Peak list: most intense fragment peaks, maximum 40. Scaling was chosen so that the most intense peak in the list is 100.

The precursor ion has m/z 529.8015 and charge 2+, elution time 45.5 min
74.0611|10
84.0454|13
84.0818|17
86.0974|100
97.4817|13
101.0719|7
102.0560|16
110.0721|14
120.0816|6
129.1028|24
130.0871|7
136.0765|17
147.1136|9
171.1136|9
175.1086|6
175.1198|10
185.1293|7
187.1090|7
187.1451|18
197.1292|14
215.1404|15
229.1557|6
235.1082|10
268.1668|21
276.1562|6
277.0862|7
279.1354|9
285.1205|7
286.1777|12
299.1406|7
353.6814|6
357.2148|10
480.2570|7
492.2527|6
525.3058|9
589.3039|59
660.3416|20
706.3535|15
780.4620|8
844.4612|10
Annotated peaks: 74.0611 Imm-T, 84.0818 Imm-K-NH3, 86.0974 Imm-L/I, 129.1028 y1-H2O, 130.0871 y1-NH3, 147.1136 y1, 185.1293 int(AL), 187.1451 a2, 197.1292 b2-H2O, 215.1404 b2, 268.1668 b3-H2O, 286.1777 b3, 357.2148 int(TALA), 492.2527 y4, 525.3058 y5-CH4SO, 589.3039 y5, 660.3416 y6, 780.4620 y8-CH4SO, 844.4612 y8
Plausible peptides:
* ITALAPPTM[Oxidation]K: 0.98
Modified residues: oxidation on M9
Formula: C47H83N11O14S
Monoisotopic mass: 1057.5842 Da
Error: +4.0 ppm
Intensity explained: 66%
Backbone bonds with an ion: 6 of 9
Neutral mass: 1057.588 Da
Specificity: one end was not made by the enzyme
Order not shown by the fragments: I1-T2, P7-M9

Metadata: The sample: organism: Montipora capitata; material: skeletal matrix; treatment: non-bleached. The digestion used trypsin. MS instrument: Q Exactive | fragmentation: HCD.